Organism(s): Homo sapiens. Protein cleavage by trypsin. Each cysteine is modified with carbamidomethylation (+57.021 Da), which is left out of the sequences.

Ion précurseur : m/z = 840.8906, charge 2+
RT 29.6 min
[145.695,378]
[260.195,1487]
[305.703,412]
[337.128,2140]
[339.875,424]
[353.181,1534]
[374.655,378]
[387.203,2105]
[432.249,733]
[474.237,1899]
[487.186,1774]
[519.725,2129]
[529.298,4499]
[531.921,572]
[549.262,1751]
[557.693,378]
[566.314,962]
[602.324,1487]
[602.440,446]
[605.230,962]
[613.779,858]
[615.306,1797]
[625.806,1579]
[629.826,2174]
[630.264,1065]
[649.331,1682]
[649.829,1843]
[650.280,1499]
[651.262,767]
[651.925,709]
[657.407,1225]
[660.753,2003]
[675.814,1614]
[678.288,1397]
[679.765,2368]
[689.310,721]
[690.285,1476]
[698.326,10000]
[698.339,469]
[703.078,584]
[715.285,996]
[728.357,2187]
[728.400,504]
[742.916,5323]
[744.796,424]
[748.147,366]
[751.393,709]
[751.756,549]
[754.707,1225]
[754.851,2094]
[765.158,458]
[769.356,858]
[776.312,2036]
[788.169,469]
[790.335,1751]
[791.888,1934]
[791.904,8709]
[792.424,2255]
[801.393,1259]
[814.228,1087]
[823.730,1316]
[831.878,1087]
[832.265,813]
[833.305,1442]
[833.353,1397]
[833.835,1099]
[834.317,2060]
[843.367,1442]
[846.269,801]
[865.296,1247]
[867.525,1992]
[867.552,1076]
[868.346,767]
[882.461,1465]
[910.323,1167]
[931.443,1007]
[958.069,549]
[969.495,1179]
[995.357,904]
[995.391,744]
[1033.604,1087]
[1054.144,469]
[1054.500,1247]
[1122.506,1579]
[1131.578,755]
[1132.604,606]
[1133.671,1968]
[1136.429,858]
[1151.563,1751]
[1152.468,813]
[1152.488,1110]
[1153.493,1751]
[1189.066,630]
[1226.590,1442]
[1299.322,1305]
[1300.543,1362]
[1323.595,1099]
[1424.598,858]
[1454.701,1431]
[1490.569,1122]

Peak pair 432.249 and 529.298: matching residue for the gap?
Gap: 97.049 | Match: proline (P) | Residue mass: 97.053

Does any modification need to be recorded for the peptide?
Yes, it bears phosphorylation on S5 and phosphorylation on S7.

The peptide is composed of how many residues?
Residue count: 15.

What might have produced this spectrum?
GVEPS[Phospho]PS[Phospho]PIKPGDIK (very high)

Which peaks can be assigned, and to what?
mz,ion
260.195,y2
432.249,y4
529.298,y5
867.525,y8
1131.578,y10
698.326,y12^2
814.228,b7
1152.468,b10
1033.604,y10-98
649.331,y12-98^2
689.310,y12-18^2
549.262,b6-98
1054.500,b10-98
1151.563,b11-98
1323.595,b13-98
791.904,precursor-98^2
831.878,precursor-18^2
649.829,y12-98^2 isotope